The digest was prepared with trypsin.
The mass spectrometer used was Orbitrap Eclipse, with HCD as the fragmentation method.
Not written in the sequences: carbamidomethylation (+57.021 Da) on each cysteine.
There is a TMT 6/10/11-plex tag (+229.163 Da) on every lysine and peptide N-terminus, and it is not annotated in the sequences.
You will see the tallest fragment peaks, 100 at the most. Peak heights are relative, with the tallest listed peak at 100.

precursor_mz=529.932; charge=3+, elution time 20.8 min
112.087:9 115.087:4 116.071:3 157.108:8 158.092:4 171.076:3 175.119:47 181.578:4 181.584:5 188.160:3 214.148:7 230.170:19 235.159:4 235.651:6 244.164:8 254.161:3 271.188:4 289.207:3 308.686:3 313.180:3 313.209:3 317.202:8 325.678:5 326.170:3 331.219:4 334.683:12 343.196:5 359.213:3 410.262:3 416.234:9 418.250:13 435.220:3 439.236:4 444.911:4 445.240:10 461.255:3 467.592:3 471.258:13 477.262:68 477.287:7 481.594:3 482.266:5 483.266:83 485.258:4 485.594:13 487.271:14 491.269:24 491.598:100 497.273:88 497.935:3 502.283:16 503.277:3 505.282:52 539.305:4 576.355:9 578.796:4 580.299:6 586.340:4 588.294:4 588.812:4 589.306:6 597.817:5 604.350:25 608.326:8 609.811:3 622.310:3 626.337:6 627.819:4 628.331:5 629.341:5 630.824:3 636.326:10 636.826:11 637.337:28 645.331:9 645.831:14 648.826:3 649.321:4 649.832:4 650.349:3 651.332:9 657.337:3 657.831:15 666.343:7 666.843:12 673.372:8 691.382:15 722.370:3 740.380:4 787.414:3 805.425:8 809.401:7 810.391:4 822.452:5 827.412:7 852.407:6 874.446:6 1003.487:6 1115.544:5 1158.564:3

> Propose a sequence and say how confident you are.
STSVSNS(ph)ERRR (99%)

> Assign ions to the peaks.
112.087 is Imm-R-NH3 | 157.108 is y1-H2O | 158.092 is y1-NH3 | 175.119 is y1 | 230.170 is tag ion | 235.651 is y3-NH3^2 | 244.164 is y3^2 | 289.207 is a1 | 308.686 is y4^2 | 313.209 is y2-H2O | 317.202 is b1 | 331.219 is y2 | 343.196 is y5-H3PO4^2 | 418.250 is b2 | 477.287 is a3 | 487.271 is b3-H2O | 497.273 is prec-H3PO4^3 | 505.282 is b3 | 576.355 is a4 | 580.299 is b9-H3PO4^2 | 586.340 is b4-H2O | 604.350 is b4 | 673.372 is b5-H2O | 691.382 is b5 | 787.414 is b6-H2O | 805.425 is b6 | 874.446 is b7-H3PO4 | 1003.487 is b8-H3PO4